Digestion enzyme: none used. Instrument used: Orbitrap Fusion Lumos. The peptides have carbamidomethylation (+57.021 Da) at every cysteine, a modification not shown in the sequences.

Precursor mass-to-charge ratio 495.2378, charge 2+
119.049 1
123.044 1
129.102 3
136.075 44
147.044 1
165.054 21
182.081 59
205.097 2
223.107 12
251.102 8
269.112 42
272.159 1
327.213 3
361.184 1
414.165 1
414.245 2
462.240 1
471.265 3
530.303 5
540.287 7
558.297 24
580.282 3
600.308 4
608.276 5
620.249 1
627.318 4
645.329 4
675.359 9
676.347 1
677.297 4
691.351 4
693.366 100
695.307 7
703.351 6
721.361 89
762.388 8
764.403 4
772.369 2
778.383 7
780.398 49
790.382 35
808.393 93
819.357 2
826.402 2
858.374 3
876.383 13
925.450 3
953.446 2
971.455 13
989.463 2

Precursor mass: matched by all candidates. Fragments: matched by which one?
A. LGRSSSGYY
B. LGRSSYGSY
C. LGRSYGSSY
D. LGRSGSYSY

LGRSGSYSY, choice D.

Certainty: 0.99
Marked peaks:
a7+ 693.366
b8+ 808.393
b7+ 721.361
y1+ 182.081
a8+ 780.398
Imm-Y 136.075
y2+ 269.112
b8-H2O+ 790.382
b6+ 558.297
y8+ 876.383
y2-H2O+ 251.102
b6-H2O+ 540.287
b7-H2O+ 703.351
a6+ 530.303
b3+ 327.213
y8-H2O+ 858.374
b5+ 471.265
prec+ 989.463
y7+ 819.357
b4+ 414.245
b7++ 361.184
y3-H2O+ 414.165